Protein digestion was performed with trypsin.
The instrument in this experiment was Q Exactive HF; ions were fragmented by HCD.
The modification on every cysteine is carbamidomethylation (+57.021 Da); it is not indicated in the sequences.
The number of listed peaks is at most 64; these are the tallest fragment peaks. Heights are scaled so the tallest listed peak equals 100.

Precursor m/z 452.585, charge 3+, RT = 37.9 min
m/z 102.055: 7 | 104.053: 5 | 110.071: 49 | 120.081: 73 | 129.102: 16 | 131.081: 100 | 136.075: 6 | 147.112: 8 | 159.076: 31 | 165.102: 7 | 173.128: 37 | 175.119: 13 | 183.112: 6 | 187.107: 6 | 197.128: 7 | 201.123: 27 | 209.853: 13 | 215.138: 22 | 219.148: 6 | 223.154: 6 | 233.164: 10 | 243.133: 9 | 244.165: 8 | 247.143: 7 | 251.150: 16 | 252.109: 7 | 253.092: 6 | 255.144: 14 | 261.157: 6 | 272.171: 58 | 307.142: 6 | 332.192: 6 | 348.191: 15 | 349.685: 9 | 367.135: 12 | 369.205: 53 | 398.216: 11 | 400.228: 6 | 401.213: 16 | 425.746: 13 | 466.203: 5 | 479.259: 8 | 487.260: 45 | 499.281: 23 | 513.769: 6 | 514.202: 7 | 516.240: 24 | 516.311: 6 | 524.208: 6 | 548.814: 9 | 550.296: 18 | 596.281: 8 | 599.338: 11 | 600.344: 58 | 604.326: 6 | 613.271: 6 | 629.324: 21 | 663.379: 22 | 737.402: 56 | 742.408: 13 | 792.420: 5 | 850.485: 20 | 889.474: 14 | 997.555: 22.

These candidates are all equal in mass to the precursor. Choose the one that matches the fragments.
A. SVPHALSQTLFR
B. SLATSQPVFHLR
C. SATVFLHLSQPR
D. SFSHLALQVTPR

Candidate C, SATVFLHLSQPR. The b and y ions that match come to 2 for A, 2 for B, 14 for C and 3 for D.

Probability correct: 99%
Interpreted peaks:
110.071,imm H
120.081,imm F
131.081,a2
159.076,b2
173.128,internal TV-CO
175.119,y1
183.112,internal TV-H2O
201.123,internal TV
219.148,internal VF-CO
223.154,internal LH-CO
233.164,internal FL-CO
247.143,internal VF
251.150,internal LH
255.144,y2-NH3
261.157,internal FL
272.171,y2
348.191,internal TVF
369.205,y6²⁺
398.216,internal FLH
400.228,y3
425.746,y7²⁺
487.260,y4
499.281,y8²⁺
548.814,y9²⁺
599.338,y10²⁺
600.344,y5
737.402,y6
850.485,y7
997.555,y8